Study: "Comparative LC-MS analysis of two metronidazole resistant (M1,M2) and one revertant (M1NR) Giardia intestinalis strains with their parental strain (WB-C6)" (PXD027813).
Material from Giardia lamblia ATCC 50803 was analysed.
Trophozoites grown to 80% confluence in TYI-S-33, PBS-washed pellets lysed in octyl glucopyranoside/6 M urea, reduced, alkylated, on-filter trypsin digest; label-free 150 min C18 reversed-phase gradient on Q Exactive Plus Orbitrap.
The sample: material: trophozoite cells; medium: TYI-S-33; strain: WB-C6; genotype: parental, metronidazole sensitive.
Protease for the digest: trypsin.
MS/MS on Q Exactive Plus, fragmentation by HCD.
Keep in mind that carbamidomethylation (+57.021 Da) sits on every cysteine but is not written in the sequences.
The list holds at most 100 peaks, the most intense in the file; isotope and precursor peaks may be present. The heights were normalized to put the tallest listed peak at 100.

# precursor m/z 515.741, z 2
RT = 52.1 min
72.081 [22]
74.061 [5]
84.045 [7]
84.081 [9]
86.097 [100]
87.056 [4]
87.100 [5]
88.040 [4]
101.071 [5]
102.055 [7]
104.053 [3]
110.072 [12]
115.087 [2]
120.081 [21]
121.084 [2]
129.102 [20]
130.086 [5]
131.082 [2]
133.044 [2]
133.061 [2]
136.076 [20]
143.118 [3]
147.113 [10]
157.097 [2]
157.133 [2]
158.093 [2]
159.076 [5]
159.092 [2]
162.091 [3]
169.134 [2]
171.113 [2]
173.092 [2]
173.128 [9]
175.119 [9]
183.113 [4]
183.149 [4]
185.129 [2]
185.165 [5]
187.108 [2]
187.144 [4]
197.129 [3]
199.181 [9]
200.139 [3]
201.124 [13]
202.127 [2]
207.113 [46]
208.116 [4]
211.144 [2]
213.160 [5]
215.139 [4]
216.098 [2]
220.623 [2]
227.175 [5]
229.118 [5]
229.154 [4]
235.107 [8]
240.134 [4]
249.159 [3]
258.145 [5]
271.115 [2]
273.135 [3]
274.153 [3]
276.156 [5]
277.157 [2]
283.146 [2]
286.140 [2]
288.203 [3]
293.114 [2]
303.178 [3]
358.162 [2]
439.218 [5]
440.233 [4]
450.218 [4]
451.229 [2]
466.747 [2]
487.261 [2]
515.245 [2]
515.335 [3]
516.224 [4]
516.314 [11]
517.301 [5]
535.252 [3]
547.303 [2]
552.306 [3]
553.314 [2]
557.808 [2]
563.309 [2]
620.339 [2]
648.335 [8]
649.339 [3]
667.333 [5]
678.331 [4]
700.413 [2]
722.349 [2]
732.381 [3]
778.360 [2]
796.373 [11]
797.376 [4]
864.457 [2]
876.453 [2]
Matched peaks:
84.045 → immonium E-18
84.081 → immonium K-17
86.097 → immonium L/I
87.100 → immonium L/I 13C
88.040 → immonium D
102.055 → immonium E
120.081 → immonium F
121.084 → immonium F 13C
129.102 → y1-18
130.086 → y1-17
136.076 → immonium Y
147.113 → y1
201.124 → internal DI-28
202.127 → internal DI-28 13C
207.113 → a2
208.116 → a2 13C
229.118 → internal DI
235.107 → b2
249.159 → internal IY-28
258.145 → y2-18
276.156 → y2
277.157 → internal IY
293.114 → internal YE
358.162 → internal EDI
439.218 → y3
552.306 → y4
553.314 → y4 13C
667.333 → y5
778.360 → y6-18
796.373 → y6
797.376 → y6 13C
Putative peptide: SFEDIYEK (confidence 99%)
Mods: none
Elemental formula: C47H67N9O17
Calculated mass: 1029.4655 Da
Matched intensity: 57%
Bond coverage: 6 of 7
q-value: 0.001
Protein's organism: Giardia intestinalis
Stretches of unproven order: S1-F2